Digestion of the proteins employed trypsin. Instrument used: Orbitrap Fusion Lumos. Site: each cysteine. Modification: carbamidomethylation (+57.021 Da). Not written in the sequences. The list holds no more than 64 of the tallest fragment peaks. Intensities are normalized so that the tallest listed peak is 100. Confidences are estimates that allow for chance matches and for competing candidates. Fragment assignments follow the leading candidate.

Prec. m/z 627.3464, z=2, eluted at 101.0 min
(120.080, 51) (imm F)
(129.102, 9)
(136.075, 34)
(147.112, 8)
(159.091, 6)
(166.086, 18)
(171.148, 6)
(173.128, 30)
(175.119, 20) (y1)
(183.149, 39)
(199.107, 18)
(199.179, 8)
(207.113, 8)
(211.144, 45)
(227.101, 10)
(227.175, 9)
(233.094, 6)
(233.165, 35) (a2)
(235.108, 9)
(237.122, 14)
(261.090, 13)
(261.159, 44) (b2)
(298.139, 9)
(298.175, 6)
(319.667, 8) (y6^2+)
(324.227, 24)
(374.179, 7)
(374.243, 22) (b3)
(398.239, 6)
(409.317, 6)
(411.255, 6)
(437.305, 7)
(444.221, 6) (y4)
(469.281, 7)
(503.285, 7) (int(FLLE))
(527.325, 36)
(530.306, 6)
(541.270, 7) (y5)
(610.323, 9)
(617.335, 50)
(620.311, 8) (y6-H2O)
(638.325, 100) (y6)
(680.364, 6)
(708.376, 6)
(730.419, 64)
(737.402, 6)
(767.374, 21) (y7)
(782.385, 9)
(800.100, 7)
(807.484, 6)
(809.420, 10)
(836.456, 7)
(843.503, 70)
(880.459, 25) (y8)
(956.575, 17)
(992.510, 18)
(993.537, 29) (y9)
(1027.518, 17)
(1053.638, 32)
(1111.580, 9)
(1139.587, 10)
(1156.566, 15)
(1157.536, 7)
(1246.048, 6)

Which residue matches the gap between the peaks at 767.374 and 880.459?
They sit 113.085 apart, and that matches leucine or isoleucine (L/I) (residue mass 113.084).

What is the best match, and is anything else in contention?
LFLLEPPGPDR
Conf.: 0.99
Another precursor seems to contribute: SLPLLLSQAGVR [z=2] - b3 298.175, y5 530.306, y6 617.335, y7 730.419, y8 843.503, y10 1053.638